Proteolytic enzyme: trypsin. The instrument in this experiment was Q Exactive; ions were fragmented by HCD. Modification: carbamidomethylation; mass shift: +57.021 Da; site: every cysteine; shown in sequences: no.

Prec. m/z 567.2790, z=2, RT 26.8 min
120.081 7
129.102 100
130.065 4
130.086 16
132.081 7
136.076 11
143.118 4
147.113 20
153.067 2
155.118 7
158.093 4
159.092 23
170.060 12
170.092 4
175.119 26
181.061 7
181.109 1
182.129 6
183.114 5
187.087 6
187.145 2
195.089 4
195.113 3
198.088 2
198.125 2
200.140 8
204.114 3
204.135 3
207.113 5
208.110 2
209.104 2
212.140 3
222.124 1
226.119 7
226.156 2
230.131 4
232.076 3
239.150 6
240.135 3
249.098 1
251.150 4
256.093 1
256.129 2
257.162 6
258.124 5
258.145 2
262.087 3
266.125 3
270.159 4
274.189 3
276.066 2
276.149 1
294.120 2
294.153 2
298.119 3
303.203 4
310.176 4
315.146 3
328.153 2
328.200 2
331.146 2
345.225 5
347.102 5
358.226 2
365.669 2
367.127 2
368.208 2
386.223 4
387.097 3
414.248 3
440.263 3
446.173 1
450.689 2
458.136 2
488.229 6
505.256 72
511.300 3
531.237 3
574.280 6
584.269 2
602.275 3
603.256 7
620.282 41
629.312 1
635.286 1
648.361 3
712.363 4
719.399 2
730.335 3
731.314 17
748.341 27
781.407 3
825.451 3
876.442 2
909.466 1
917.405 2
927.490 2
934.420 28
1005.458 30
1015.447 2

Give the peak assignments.
505.256 is y(4) | 620.282 is y(5) | 1005.458 is y(8) | 934.420 is y(7) | 748.341 is y(6) | 175.119 is y(1) | 159.092 is immonium W | 731.314 is y(6)-NH3 | 200.140 is b(2) | 603.256 is y(5)-NH3 | 257.162 is y(2)-NH3 | 182.129 is b(2)-H2O | 488.229 is y(4)-NH3 | 345.225 is y(3) | 183.114 is b(2)-NH3 | 347.102 is internal DCA | 258.124 is internal AW | 386.223 is b(3) | 158.093 is y(1)-NH3 | 230.131 is internal AW-CO | 274.189 is y(2) | 232.076 is internal CA | 602.275 is y(5)-H2O | 730.335 is y(6)-H2O | 315.146 is internal WQ | 328.200 is y(3)-NH3 | 331.146 is internal CAV | 358.226 is a(3) | 276.066 is internal DC | 368.208 is b(3)-H2O | 365.669 is y(6)-H2O(2+) | 446.173 is internal DCAV

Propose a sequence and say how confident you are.
KAWQDCAVR, 99%
Probably mixed in: NM(ox)ATRPYSIHAHGVK [z=3] - 147.113 is y(1) | 262.087 is b(2) | 303.203 is y(3) | 440.263 is y(4) | 511.300 is y(5) | 648.361 is y(6)